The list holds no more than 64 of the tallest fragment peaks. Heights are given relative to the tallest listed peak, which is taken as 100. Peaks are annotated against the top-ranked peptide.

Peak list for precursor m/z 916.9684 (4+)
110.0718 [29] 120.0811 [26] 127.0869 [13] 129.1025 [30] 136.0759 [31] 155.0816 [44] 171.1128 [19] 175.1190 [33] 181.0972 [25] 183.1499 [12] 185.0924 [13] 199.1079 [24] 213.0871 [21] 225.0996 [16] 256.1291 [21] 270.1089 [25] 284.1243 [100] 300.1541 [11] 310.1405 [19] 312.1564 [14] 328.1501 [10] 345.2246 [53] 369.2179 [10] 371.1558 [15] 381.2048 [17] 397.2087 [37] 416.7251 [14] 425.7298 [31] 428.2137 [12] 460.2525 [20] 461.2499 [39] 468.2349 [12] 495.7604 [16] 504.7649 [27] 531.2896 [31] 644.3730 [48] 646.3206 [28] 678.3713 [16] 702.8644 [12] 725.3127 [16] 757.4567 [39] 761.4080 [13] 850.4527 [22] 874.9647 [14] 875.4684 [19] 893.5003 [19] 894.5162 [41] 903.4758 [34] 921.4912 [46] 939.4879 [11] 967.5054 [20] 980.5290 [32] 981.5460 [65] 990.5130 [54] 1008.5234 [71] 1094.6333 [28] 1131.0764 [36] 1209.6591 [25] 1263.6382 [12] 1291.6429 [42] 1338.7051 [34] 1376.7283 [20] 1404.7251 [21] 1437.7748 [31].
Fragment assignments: {"y1": 175.12, "y3": 345.22, "y4": 460.25, "y5": 531.29, "y6": 644.37, "y7": 757.46, "y8": 894.52, "y9": 981.55, "y10": 1094.63, "y11": 1209.66, "y12": 1338.71, "y13": 1437.77, "y16++": 874.96, "y17++": 903.48, "y19++": 967.51, "y22++": 1131.08, "b2": 225.10, "b4": 468.23, "b6": 678.37, "b8": 850.45, "b8++": 425.73, "b9": 921.49, "b9++": 461.25, "b10": 1008.52, "b10++": 504.76, "b13": 1291.64, "b13++": 646.32, "b14": 1404.73, "b14++": 702.86, "b7-H2O": 761.41, "b8-H2O++": 416.73, "b10-H2O": 990.51, "b10-H2O++": 495.76, "a9": 893.50, "a10": 980.53, "a13": 1263.64, "a14": 1376.73, "int(PG-CO)": 127.09, "int(PG)": 155.08, "int(VA)": 171.11, "int(PT-H2O)": 181.10, "int(SP)": 185.09, "int(PT)": 199.11, "int(PD)": 213.09, "int(ASP)": 256.13, "int(GPD)": 270.11, "int(PGE)": 284.12, "int(GEL)": 300.15, "int(PTE-H2O)": 310.14, "int(PDV)": 312.16, "int(PTE)": 328.15, "int(SPGE)": 371.16, "int(PGEL)": 397.21, "Imm-H": 110.07, "y16++ iso1": 875.47}
Proposed sequence: SHRSPLTAASPGELPTEGAGPDVVEDISHLLADVAR
Confidence in the match: 99%
PTMs: none
Elemental formula: C157H254N46O55
Precursor mass error: -1.3 ppm
Backbone bonds with an ion: 23 of 35
Observed mass: 3663.844 Da
Order not fixed by the main ion series: S1-H2, R3-S4, P5-L6, T7-A8, P11-E13, P15-E17, G18-A19, P21-V23, V34-A35

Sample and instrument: This one is from Homo sapiens. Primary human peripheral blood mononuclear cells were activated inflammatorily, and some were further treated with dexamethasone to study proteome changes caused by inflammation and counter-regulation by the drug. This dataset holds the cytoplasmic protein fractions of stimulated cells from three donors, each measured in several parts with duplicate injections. Digestion protease: trypsin. Fragment ions were generated by HCD.